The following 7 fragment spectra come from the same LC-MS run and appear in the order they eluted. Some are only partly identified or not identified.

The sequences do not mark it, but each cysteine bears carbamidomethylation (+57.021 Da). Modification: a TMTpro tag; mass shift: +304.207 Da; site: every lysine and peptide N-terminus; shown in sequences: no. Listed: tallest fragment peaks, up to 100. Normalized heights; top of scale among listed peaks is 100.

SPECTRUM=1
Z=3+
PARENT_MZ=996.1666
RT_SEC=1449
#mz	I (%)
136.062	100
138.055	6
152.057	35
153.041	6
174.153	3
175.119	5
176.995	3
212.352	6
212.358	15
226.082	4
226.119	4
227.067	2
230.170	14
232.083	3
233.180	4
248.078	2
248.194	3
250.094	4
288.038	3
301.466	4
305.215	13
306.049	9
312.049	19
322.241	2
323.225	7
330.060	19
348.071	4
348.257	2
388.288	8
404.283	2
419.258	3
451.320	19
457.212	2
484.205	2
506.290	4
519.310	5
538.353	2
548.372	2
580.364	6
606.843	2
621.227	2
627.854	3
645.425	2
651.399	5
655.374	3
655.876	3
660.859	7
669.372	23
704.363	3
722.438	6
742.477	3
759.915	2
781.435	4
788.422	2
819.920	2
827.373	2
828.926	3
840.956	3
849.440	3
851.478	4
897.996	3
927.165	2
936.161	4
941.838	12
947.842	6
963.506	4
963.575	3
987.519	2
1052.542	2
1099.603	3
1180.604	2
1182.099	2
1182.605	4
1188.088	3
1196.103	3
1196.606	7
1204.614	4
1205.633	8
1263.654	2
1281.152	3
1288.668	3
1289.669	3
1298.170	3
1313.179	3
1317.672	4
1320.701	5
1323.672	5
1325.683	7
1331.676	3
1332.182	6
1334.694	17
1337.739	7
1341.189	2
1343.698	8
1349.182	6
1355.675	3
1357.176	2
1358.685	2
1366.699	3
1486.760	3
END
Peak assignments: 451.320 y1 | 580.364 y2 | 651.399 y3 | 722.438 y4 | 851.478 y5 | 1205.633 y8 | 419.258 b1 | 506.290 b2 | 788.422 b5 | 627.854 b9^2+ | 1288.668 y9-CH4SO | 1337.739 b10-H3PO4 | 669.372 b10-H3PO4^2+ | 305.215 tag ion | 1289.669 y9-CH4SO M+1
Best candidate: NSGPQGPRRT[Phospho]PTM[Oxidation]PQEEAAEK picked at isotope +1, 85%; else NSGPQGPRRT[Phospho]P[Oxidation]TMPQEEAAEK picked at isotope +1, 10%
The doubt is over which residue is modified.

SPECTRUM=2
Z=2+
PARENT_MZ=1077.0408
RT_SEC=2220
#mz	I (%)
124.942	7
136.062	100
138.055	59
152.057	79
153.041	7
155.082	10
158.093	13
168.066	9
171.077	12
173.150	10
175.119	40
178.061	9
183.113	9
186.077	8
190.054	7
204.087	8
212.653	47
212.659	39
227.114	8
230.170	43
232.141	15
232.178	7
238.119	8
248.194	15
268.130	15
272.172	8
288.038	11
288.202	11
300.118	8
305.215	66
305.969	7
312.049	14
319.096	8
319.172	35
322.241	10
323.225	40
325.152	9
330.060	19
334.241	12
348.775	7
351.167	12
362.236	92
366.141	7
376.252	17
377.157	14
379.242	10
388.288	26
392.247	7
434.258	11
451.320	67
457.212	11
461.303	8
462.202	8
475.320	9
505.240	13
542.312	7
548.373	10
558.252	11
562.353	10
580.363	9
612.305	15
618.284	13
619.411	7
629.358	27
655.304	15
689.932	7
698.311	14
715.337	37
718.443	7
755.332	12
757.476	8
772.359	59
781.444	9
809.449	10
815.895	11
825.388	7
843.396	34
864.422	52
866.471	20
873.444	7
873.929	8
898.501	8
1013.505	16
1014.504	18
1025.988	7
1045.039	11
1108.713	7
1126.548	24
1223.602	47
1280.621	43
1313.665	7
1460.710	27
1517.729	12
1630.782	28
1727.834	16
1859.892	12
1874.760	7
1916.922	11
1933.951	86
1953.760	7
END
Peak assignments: 175.119 y1 | 232.141 y2 | 319.172 y3 | 505.240 y5 | 618.284 y6 | 715.337 y7 | 772.359 y8 | 843.396 y9 | 1013.505 y11 | 1126.548 y12 | 1223.602 y13 | 612.305 y13^2+ | 1280.621 y14 | 362.236 b1 | 629.358 b4 | 873.444 b6 | 158.093 y1-NH3 | 698.311 y7-NH3 | 755.332 y8-NH3 | 825.388 y9-H2O | 1460.710 y16-CH4SO | 1517.729 y17-CH4SO | 1630.782 y18-CH4SO | 1727.834 y19-CH4SO | 809.449 b6-CH4SO | 866.471 b7-CH4SO | 334.241 a1 | 1045.039 parent-CH4SO^2+ | 268.130 internal-PP[Oxidation]G | 300.118 internal-P[Oxidation]GE | 325.152 internal-GPP[Oxidation]G | 305.215 tag ion | 1014.504 y11 M+1
Best candidate: GPP[Oxidation]GPM[Oxidation]GPP[Oxidation]GLAGPP[Oxidation]GESGR, 60%; else GPP[Oxidation]GP[Oxidation]MGPP[Oxidation]GLAGPP[Oxidation]GESGR, 10%; else anything else, 30%
The doubt is over which residue is modified.

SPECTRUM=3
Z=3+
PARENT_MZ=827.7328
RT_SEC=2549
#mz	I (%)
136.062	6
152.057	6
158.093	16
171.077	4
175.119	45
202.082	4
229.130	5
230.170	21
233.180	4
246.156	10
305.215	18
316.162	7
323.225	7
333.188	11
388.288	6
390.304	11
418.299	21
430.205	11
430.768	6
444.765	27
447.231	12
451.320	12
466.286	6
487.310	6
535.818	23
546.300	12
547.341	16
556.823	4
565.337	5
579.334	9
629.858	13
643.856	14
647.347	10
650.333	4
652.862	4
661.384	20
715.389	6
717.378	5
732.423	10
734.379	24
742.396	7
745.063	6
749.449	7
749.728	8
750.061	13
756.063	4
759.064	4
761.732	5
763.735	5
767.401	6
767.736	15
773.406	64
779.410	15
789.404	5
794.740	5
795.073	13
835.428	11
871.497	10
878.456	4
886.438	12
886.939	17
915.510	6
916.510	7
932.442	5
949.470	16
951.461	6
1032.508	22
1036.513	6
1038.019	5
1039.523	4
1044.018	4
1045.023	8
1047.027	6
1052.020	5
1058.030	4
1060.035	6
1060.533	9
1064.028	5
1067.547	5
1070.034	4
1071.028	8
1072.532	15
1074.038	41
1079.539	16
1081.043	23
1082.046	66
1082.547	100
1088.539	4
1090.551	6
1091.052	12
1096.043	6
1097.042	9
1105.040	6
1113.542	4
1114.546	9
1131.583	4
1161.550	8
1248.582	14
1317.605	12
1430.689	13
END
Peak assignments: 175.119 y1 | 246.156 y2 | 333.188 y3 | 447.231 y4 | 546.300 y5 | 647.347 y6 | 734.379 y7 | 835.428 y8 | 949.470 y9 | 418.299 b1 | 547.341 b2 | 661.384 b3 | 732.423 b4 | 444.765 b5^2+ | 158.093 y1-NH3 | 229.130 y2-NH3 | 316.162 y3-NH3 | 430.205 y4-NH3 | 932.442 y9-NH3 | 1032.508 y10-CH4SO | 1161.550 y11-CH4SO | 1248.582 y12-CH4SO | 715.389 b4-NH3 | 871.497 b5-NH3 | 535.818 b7-H3PO4^2+ | 579.334 b8-H3PO4^2+ | 643.856 b9-H3PO4^2+ | 717.378 b10-H3PO4^2+ | 390.304 a1 | 794.740 parent-H3PO4^3+ | 305.215 tag ion | 795.073 parent-H3PO4^3+ M+1
Best candidate: LENARLS[Phospho]SEM[Oxidation]NTSTVNSAR picked at isotope +1, 90%; else LENARLSS[Phospho]EM[Oxidation]NTSTVNSAR picked at isotope +1, 10%
The doubt is over which residue is modified.

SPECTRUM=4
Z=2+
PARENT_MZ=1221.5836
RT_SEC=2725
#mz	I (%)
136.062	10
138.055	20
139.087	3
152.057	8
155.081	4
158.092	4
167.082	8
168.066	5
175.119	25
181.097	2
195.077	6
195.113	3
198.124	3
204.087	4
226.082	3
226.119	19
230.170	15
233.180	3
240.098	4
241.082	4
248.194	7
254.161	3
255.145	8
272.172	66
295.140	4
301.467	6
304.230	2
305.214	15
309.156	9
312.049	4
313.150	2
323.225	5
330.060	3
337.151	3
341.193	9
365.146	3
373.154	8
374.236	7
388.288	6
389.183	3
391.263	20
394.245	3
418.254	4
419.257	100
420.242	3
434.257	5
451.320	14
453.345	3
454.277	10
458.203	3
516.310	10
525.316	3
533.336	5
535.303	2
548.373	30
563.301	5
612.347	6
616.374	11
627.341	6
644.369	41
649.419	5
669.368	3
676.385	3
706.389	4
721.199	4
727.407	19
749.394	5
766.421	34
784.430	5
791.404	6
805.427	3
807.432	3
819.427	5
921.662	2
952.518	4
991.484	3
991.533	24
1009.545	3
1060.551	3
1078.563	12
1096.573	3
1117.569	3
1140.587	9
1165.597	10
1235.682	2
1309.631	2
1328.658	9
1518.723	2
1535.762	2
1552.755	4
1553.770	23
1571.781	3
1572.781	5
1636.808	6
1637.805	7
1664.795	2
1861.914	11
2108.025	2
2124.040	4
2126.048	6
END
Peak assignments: 175.119 y1 | 272.172 y2 | 419.257 b1 | 516.310 b2 | 644.369 b3 | 158.092 y1-NH3 | 254.161 y2-H2O | 255.145 y2-NH3 | 341.193 y3-H3PO4 | 454.277 y4-H3PO4 | 525.316 y5-H3PO4 | 612.347 y6-H3PO4 | 669.368 y7-H3PO4 | 766.421 y8-H3PO4 | 991.533 y10-H3PO4 | 1078.563 y11-H3PO4 | 627.341 b3-NH3 | 391.263 a1 | 616.374 a3 | 155.081 internal-PG | 198.124 internal-PQ-CO | 226.119 internal-PQ | 295.140 internal-SPQ-H2O | 313.150 internal-SPQ | 389.183 internal-PQY | 305.214 tag ion
Best candidate: NPQMPQYTSPQPGSALS[Phospho]PR picked at isotope +2, 75%; else anything else, 25%

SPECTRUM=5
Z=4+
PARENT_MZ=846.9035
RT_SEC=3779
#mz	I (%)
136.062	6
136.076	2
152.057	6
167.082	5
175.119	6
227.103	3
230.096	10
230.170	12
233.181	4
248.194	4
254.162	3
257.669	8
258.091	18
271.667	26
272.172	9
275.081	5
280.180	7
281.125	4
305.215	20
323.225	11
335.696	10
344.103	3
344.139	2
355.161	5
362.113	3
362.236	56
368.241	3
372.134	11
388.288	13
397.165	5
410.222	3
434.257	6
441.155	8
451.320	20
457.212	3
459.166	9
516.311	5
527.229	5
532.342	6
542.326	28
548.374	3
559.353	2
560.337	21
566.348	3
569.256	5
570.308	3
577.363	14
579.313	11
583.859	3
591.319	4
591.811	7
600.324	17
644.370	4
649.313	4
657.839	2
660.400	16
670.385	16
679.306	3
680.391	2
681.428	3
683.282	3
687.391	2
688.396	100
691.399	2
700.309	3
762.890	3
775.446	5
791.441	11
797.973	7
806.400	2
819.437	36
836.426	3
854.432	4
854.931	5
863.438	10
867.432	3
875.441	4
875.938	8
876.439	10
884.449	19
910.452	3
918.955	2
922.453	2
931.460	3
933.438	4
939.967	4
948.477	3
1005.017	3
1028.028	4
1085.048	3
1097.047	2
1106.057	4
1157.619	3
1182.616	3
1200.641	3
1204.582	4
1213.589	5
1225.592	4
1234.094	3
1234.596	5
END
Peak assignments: 175.119 y1 | 272.172 y2 | 681.428 y5 | 649.313 y10^2+ | 933.438 y15^2+ | 362.236 b1 | 560.337 b3 | 688.396 b4 | 819.437 b5 | 254.162 y2-H2O | 600.324 y10-H3PO4^2+ | 657.839 y11-H3PO4^2+ | 884.449 y15-H3PO4^2+ | 948.477 y16-H3PO4^2+ | 1005.017 y17-H3PO4^2+ | 1234.094 y21-H3PO4^2+ | 542.326 b3-H2O | 670.385 b4-H2O | 532.342 a3 | 660.400 a4 | 791.441 a5 | 227.103 internal-PE | 230.096 internal-PC-CO | 258.091 internal-PC | 275.081 internal-CN | 344.103 internal-CNS-H2O | 355.161 internal-QPE | 362.113 internal-CNS | 372.134 internal-PCN | 459.166 internal-PCNS | 569.256 internal-PEQVD | 700.309 internal-PCNSLQ | 305.215 tag ion | 1234.596 y21-H3PO4^2+ M+1
Best candidate: GPTQMPCNSLQPEQVDSFQSS[Phospho]PRRPR picked at isotope +1, 45%; else GPTQMPCN[Deamidated]SLQPEQVDS[Phospho]FQSSPRRPR, 15%; else GPTQMPCNSLQPEQVDSFQS[Phospho]SPRRPR picked at isotope +1, 15%; else GPTQMPCNSLQPEQVDS[Phospho]FQSSPRRPR picked at isotope +1, 10%

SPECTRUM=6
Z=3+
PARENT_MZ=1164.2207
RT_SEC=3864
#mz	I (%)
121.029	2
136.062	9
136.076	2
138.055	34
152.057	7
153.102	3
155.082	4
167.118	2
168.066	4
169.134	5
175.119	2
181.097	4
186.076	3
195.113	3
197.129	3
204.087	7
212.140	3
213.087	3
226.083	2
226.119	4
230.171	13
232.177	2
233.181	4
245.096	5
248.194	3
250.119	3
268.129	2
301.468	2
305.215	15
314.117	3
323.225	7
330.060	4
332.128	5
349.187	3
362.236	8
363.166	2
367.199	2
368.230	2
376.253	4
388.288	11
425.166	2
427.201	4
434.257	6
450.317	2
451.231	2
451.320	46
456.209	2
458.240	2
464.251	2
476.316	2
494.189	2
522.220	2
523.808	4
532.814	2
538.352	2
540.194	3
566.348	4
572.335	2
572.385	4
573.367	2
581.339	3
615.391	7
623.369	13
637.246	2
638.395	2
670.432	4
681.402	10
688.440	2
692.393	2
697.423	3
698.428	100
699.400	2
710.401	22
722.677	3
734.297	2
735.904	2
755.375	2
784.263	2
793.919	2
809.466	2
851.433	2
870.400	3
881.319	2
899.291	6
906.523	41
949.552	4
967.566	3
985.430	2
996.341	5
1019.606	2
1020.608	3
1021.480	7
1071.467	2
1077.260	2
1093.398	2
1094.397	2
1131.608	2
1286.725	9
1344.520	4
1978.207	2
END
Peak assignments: 451.320 y1 | 566.348 y2 | 623.369 y3 | 710.401 y4 | 809.466 y5 | 906.523 y6 | 1019.606 y7 | 362.236 b1 | 615.391 b3 | 967.566 b7 | 532.814 b8^2+ | 581.339 b9^2+ | 735.904 b12^2+ | 692.393 y4-H2O | 698.428 b4-H2O | 949.552 b7-H2O | 523.808 b8-H2O^2+ | 572.335 b9-H2O^2+ | 1021.480 b17-H2O^2+ | 155.082 internal-PG | 167.118 internal-PP-CO | 169.134 internal-PV-CO | 195.113 internal-PP | 197.129 internal-PV | 213.087 internal-PD | 245.096 internal-PM[Oxidation] | 349.187 internal-PPGP | 425.166 internal-PPDD | 456.209 internal-PVSGD | 522.220 internal-PPPDD | 540.194 internal-PPDDD | 637.246 internal-PPPDDD | 305.215 tag ion | 1020.608 y7 M+1
Best candidate: GPRTPPGPPPPDDDEDDPM[Oxidation]S[Phospho]LPVSGDK picked at isotope +1, 85%; else GPRT[Phospho]PPGPPPPDDDEDDPM[Oxidation]SLPVSGDK picked at isotope +1, 5%; else GPRTPPGPPPPDDDEDDP[Oxidation]MS[Phospho]LPVSGDK picked at isotope +1, 5%
The doubt is over which residue is modified.

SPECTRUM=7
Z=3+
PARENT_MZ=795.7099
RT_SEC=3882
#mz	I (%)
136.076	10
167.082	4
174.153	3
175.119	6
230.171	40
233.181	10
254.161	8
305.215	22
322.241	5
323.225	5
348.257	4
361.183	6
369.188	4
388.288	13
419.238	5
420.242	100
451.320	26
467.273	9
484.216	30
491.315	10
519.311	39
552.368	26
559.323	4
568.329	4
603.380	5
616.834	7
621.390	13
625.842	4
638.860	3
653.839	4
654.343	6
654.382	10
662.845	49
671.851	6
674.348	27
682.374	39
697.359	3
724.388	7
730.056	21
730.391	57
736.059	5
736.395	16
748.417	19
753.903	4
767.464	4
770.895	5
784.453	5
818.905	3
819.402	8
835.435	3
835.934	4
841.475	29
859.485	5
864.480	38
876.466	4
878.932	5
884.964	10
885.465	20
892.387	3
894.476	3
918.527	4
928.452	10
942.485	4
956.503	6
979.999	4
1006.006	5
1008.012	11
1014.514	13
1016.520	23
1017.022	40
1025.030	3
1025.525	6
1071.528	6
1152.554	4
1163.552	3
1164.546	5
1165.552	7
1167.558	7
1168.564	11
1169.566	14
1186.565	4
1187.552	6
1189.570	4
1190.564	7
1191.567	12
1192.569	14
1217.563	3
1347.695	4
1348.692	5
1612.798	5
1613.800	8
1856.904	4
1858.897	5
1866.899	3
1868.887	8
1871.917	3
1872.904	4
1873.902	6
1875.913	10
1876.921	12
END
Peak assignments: 451.320 y1 | 552.368 y2 | 420.242 b1 | 519.311 b2 | 682.374 b3 | 621.390 y3-H3PO4 | 784.453 y4-H3PO4 | 841.475 y5-H3PO4 | 956.503 y6-H3PO4 | 1071.528 y7-H3PO4 | 662.845 y9-H3PO4^2+ | 1866.899 y13-H3PO4 | 864.480 b5-H3PO4 | 559.323 b7-H3PO4^2+ | 616.834 b8-H3PO4^2+ | 1347.695 b9-H3PO4 | 674.348 b9-H3PO4^2+ | 491.315 a2 | 654.382 a3 | 369.188 internal-PRD | 484.216 internal-PRDD | 136.076 imm(Y) | 305.215 tag ion | 1348.692 b9-H3PO4 M+1
Best candidate: DVYLS[Phospho]PRDDGYS[Phospho]TK picked at isotope +1, 50%; else anything else, 50%

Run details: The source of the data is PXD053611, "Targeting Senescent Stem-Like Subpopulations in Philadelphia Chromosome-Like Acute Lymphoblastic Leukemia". The sample comes from Mus musculus. Digestion protease: trypsin. How were the spectra acquired? On Q Exactive HF, using HCD.